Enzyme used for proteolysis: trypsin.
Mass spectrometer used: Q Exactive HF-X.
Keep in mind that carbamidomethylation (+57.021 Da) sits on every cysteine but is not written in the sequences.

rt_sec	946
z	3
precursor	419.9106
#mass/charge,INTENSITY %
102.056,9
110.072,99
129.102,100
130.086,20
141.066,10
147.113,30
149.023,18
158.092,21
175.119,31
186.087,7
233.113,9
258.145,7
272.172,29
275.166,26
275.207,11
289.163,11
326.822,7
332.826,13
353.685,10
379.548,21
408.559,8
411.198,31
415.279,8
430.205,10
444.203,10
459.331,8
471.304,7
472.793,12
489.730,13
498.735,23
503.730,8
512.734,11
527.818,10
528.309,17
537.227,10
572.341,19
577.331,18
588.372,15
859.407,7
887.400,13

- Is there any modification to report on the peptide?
  No, none.

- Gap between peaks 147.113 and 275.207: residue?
  A difference of 128.094 is observed; it matches lysine (K), residue mass 128.095.

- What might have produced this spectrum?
  1. NAQDLKEAIKK, 0.99

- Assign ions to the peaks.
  {"Imm-E": 102.06, "y_1-18": 129.10, "y_1-17": 130.09, "y_1": 147.11, "a_2": 158.09, "b_2": 186.09, "y_2": 275.21, "y_7(2+)": 415.28, "y_4": 459.33, "y_8(2+)": 472.79, "y_9-18(2+)": 527.82, "y_9-17(2+)": 528.31, "y_10(2+)": 572.34, "y_5": 588.37}